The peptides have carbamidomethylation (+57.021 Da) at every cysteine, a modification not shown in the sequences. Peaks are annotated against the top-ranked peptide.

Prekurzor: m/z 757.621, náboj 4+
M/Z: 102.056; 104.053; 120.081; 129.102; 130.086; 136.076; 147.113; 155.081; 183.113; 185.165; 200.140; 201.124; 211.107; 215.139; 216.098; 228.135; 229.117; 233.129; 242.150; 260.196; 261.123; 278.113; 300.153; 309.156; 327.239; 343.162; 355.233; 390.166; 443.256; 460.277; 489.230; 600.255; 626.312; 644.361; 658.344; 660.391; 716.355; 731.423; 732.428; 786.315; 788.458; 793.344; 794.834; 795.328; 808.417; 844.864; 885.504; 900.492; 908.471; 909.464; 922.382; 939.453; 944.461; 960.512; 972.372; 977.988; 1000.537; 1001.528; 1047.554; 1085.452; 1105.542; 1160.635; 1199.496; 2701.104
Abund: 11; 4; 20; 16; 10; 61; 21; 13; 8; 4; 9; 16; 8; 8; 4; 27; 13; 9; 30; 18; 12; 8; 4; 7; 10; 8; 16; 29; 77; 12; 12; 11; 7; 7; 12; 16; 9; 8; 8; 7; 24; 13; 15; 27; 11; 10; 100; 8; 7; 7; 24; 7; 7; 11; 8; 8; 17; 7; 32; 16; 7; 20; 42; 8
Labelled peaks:
- y1, 147.113
- y2, 260.196
- y4, 460.277
- y6, 660.391
- y7, 731.423
- y8, 788.458
- y9, 885.504
- y9(2+), 443.256
- y10, 1000.537
- b6, 793.344
- b7, 922.382
- b8, 1085.452
- b9, 1199.496
- b9(2+), 600.255
- b12(2+), 794.834
- y1-18, 129.102
- y1-17, 130.086
- b12-17(2+), 786.315
- int. PG, 155.081
- int. TV-18, 183.113
- int. LN-28, 200.140
- int. TV, 201.124
- int. EV-18, 211.107
- int. LN, 228.135
- int. EV, 229.117
- int. PY-28, 233.129
- int. PY, 261.123
- int. YN, 278.113
- int. VAE, 300.153
- int. NLD, 343.162
- int. PYE, 390.166
- imm(E), 102.056
- imm(Y), 136.076
ID: TDREYQEYNPYEVLNLDPGATVAEIK
Probability correct: 0.99
Intensity explained: 66%
Backbone bonds with an ion: 13 of 25
From protein: Translocation protein SEC63 homolog (SEC63, Q9UGP8)
Location: 96-121
Species: Homo sapiens
Observed mass: 3026.455 Da
Stretches of unproven order: T1-Q6, P10-E12, V13-L16, T21-V22, A23-E24

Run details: The sample derives from Homo sapiens. Digestion of the proteins employed trypsin. Tandem mass spectra were obtained by HCD.